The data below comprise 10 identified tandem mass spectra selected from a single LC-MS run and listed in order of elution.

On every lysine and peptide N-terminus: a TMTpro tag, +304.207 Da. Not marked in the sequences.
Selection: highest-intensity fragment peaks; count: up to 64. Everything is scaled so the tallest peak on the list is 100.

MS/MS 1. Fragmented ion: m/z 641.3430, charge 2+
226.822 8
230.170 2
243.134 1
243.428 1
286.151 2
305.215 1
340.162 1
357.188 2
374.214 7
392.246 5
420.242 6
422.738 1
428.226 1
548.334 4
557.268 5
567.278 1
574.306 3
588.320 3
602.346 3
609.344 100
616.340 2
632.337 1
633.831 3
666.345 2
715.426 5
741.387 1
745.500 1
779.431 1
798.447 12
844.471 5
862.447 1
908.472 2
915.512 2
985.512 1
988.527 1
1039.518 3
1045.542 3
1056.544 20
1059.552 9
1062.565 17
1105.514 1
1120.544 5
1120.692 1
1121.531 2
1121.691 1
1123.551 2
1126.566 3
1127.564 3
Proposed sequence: DM(ox)VLEAQR
Estimated confidence: fairly high
Alternatives: none found
Annotated peaks: 286.151 -> y2-17, 305.215 -> tag ion, 357.188 -> y3-17, 374.214 -> y3, 392.246 -> a1, 420.242 -> b1, 567.278 -> b2, 602.346 -> b3-64, 609.344 -> precursor-64^2, 616.340 -> y5, 632.337 -> precursor-18^2, 666.345 -> b3, 779.431 -> b4, 798.447 -> y7-64, 844.471 -> b5-64, 862.447 -> y7, 908.472 -> b5, 915.512 -> b6-64

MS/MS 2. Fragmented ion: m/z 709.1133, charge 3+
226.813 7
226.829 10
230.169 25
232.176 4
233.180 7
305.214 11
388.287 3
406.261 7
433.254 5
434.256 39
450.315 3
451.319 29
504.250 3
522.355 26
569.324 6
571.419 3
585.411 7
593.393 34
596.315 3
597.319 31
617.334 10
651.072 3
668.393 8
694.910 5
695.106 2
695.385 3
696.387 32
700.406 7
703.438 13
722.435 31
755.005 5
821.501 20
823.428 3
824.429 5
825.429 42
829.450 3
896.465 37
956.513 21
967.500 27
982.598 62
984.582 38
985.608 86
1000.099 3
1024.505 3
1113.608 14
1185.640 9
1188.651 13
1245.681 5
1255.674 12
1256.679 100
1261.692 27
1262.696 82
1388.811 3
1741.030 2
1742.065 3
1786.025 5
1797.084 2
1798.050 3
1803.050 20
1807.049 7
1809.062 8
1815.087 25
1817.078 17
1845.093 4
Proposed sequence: KKPLELSGGQR
Estimated confidence: fairly high
Alternatives: none found
Annotated peaks: 305.214 -> tag ion, 504.250 -> y5, 585.411 -> b2^2, 617.334 -> y6, 694.910 -> y10^2, 703.438 -> precursor-17^3, 755.005 -> b5^2, 956.513 -> y9, 1388.811 -> y10
Another precursor seems to contribute: EYVEAAK (2+), giving 451.319 -> y1, 522.355 -> y2, 593.393 -> y3, 597.319 -> b2, 696.387 -> b3, 722.435 -> y4, 821.501 -> y5, 825.429 -> b4, 896.465 -> b5, 967.500 -> b6

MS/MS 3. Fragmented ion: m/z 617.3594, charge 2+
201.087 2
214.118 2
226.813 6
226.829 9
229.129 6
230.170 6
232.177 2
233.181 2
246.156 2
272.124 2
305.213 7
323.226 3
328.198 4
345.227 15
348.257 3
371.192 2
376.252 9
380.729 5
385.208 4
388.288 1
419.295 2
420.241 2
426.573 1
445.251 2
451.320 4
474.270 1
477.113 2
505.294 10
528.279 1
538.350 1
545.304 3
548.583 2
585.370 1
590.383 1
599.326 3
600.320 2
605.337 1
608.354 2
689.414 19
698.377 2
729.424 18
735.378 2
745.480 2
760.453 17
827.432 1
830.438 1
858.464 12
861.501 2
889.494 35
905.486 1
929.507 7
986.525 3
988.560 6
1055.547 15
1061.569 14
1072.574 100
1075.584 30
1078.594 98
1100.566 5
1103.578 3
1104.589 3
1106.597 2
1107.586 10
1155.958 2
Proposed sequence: AELAAEVAR
Estimated confidence: high
Alternatives: none found
Annotated peaks: 229.129 -> y2-17, 246.156 -> y2, 272.124 -> AAE internal, 305.213 -> tag ion, 328.198 -> y3-17, 345.227 -> y3, 348.257 -> a1, 371.192 -> AAEV internal, 376.252 -> b1, 385.208 -> ELAA internal, 474.270 -> y4, 505.294 -> b2, 528.279 -> y5-17, 545.304 -> y5, 590.383 -> a3, 608.354 -> precursor-18^2, 689.414 -> b4, 729.424 -> y7, 760.453 -> b5, 858.464 -> y8, 861.501 -> a6, 889.494 -> b6, 988.560 -> b7

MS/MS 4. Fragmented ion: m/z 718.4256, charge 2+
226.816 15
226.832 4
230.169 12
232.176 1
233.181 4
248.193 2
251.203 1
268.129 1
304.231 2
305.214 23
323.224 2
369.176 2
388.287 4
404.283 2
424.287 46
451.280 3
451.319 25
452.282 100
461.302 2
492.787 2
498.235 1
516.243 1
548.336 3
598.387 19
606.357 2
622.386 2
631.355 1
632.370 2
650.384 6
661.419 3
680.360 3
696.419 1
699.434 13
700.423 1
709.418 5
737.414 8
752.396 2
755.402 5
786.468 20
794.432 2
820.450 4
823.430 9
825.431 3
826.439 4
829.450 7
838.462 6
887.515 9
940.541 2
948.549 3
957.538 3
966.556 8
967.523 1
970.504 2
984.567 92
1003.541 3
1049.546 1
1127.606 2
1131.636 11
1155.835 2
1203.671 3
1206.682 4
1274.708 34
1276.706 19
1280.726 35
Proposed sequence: FPTSTFK
Estimated confidence: high
Alternatives: none found
Annotated peaks: 305.214 -> tag ion, 424.287 -> a1, 451.319 -> y1, 452.282 -> b1, 492.787 -> y6^2, 598.387 -> y2, 622.386 -> a3, 632.370 -> b3-18, 650.384 -> b3, 699.434 -> y3, 709.418 -> precursor-18^2, 737.414 -> b4, 786.468 -> y4, 820.450 -> b5-18, 838.462 -> b5, 887.515 -> y5, 966.556 -> y6-18, 967.523 -> b6-18, 984.567 -> y6

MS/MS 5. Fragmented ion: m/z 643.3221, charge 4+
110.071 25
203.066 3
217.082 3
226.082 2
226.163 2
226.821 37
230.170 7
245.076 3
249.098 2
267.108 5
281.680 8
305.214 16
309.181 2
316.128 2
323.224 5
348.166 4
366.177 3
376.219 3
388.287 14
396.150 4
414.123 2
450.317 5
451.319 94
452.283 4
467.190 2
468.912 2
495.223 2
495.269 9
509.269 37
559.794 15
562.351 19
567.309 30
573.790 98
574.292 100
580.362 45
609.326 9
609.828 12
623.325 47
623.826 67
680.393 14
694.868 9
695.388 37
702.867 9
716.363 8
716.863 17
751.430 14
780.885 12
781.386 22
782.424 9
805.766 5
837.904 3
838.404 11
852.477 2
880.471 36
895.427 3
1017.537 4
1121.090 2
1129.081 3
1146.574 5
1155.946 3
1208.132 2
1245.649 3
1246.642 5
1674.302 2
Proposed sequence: FDIAEHEVWENNSDEK
Estimated confidence: high
Alternatives: none found
Annotated peaks: 110.071 -> imm H, 203.066 -> SD internal, 217.082 -> DE-28 internal, 226.163 -> y1^2, 245.076 -> DE internal, 249.098 -> EH-18 internal, 267.108 -> EH internal, 281.680 -> y2-18^2, 305.214 -> tag ion, 316.128 -> WE internal, 348.166 -> HEV-18 internal, 366.177 -> HEV internal, 396.150 -> EHE internal, 451.319 -> y1, 452.283 -> b1, 467.190 -> AEHE internal, 495.223 -> EHEV internal, 509.269 -> b6^2, 562.351 -> y2-18, 567.309 -> b2, 573.790 -> b7^2, 574.292 -> b7^2 isotope, 580.362 -> y2, 623.325 -> b8^2, 623.826 -> b8^2 isotope, 680.393 -> b3, 695.388 -> y3, 716.363 -> b9^2, 751.430 -> b4, 780.885 -> b10^2, 781.386 -> b10^2 isotope, 782.424 -> y4, 837.904 -> b11^2, 852.477 -> a5, 880.471 -> b5, 1017.537 -> b6, 1146.574 -> b7, 1245.649 -> b8

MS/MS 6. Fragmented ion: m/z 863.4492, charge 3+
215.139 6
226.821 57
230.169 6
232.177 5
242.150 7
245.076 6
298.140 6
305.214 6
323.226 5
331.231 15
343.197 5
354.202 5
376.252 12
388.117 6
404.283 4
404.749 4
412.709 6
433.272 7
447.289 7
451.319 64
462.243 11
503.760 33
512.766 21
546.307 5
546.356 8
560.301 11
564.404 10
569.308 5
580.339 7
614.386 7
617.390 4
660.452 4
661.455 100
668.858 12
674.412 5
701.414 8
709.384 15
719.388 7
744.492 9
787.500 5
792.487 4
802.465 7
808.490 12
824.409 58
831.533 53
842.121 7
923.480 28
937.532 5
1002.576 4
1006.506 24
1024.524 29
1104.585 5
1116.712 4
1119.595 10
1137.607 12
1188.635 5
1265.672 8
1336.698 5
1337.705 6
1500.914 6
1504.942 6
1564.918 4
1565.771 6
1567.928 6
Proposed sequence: AGFEDVTLQAADEEM(ox)PLK
Estimated confidence: high
Alternatives: none found
Annotated peaks: 215.139 -> TL internal, 242.150 -> LQ internal, 245.076 -> ED internal, 305.214 -> tag ion, 331.231 -> y3^2, 343.197 -> TLQ internal, 376.252 -> b1, 404.749 -> y4^2, 433.272 -> b2, 451.319 -> y1, 564.404 -> y2, 580.339 -> b3, 661.455 -> y3, 709.384 -> b4, 744.492 -> y4-64, 808.490 -> y4, 824.409 -> b5, 842.121 -> precursor-64^3, 923.480 -> b6, 937.532 -> y5, 1002.576 -> y6-64, 1006.506 -> b7-18, 1024.524 -> b7, 1119.595 -> b8-18, 1137.607 -> b8, 1188.635 -> y8-64, 1265.672 -> b9, 1336.698 -> b10, 1337.705 -> b10 isotope

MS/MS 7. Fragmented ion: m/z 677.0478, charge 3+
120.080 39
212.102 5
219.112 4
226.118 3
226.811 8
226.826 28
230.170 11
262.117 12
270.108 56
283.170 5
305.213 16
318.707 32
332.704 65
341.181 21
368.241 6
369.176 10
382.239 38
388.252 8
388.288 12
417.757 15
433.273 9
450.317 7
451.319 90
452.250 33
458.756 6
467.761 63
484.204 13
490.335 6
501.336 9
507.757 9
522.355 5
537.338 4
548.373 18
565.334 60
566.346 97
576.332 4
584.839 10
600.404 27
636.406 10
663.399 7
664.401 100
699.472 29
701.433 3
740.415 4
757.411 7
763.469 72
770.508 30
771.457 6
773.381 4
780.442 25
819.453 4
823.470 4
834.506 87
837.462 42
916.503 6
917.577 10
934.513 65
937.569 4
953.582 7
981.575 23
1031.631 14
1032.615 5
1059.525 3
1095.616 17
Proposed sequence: M(ox)LVVAFNPGDVDK
Estimated confidence: high
Alternatives: none found
Annotated peaks: 120.080 -> imm F, 212.102 -> NP internal, 219.112 -> AF internal, 262.117 -> FN internal, 270.108 -> PGD internal, 305.213 -> tag ion, 369.176 -> PGDV internal, 451.319 -> y1, 452.250 -> b1, 458.756 -> y6-18^2, 467.761 -> y6^2, 484.204 -> PGDVD internal, 501.336 -> b2-64, 537.338 -> a2, 565.334 -> b2, 566.346 -> y2, 600.404 -> b3-64, 636.406 -> a3, 664.401 -> b3, 699.472 -> b4-64, 763.469 -> b4, 770.508 -> b5-64, 780.442 -> y4, 819.453 -> y5-18, 834.506 -> b5, 837.462 -> y5, 916.503 -> y6-18, 917.577 -> b6-64, 934.513 -> y6, 953.582 -> a6, 981.575 -> b6, 1095.616 -> b7

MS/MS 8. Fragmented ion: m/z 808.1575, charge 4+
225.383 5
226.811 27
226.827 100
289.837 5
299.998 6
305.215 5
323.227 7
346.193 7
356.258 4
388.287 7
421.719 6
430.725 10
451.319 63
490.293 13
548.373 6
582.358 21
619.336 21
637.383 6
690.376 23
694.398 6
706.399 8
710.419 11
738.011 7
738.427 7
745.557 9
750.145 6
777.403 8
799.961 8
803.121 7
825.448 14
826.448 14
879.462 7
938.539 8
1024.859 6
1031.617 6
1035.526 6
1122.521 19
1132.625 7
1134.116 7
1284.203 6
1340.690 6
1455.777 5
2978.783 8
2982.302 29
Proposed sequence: NAEASTDELNDSLNLASNQLDQMK
Estimated confidence: fairly high
Alternatives: none found
Annotated peaks: 305.215 -> tag ion, 451.319 -> y1, 490.293 -> b2, 582.358 -> y2, 619.336 -> b3, 690.376 -> b4, 710.419 -> y3, 777.403 -> b5, 825.448 -> y4, 826.448 -> y4 isotope, 1122.521 -> b8

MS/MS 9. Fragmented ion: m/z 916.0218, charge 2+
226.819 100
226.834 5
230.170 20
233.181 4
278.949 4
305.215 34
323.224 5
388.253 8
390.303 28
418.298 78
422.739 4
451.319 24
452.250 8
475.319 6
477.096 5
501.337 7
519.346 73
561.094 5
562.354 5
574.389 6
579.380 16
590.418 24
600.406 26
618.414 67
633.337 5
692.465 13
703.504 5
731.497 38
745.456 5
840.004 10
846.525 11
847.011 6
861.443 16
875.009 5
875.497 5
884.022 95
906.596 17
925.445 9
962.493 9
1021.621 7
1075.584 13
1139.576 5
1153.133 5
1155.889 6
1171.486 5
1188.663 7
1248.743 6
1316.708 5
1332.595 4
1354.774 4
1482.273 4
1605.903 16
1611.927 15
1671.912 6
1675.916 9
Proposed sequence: M(ox)MNLDTLLQK
Estimated confidence: fairly high
Alternatives: none found
Annotated peaks: 305.215 -> tag ion, 451.319 -> y1, 452.250 -> b1, 562.354 -> y2-17, 579.380 -> y2, 633.337 -> b3-64, 692.465 -> y3, 861.443 -> b5-64, 884.022 -> precursor-64^2, 906.596 -> y5, 925.445 -> b5, 962.493 -> b6-64, 1021.621 -> y6, 1075.584 -> b7-64, 1139.576 -> b7, 1188.663 -> b8-64, 1248.743 -> y8

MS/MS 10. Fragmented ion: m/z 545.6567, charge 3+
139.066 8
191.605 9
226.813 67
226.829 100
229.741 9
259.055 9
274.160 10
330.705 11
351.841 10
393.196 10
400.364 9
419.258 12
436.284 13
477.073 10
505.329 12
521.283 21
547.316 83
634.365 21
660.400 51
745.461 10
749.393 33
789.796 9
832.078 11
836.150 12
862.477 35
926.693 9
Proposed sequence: NQLILDIFAQR
Estimated confidence: high
Alternatives: none found
Annotated peaks: 419.258 -> b1, 521.283 -> y4, 547.316 -> b2, 634.365 -> y5, 660.400 -> b3, 749.393 -> y6, 862.477 -> y7

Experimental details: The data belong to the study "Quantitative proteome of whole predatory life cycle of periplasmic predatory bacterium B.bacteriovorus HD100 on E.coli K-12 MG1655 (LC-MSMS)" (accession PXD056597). Material from Bdellovibrio bacteriovorus HD100 was analysed. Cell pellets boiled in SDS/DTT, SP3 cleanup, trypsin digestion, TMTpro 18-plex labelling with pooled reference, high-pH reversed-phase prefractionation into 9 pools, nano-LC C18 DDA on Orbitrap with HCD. Sample details: strain: HD100 and K-12 MG1655; material: cell pellet; genotype: wild type; medium: Ca/HEPES buffer. The proteins had been digested by trypsin. Spectrometer: Orbitrap Fusion Lumos.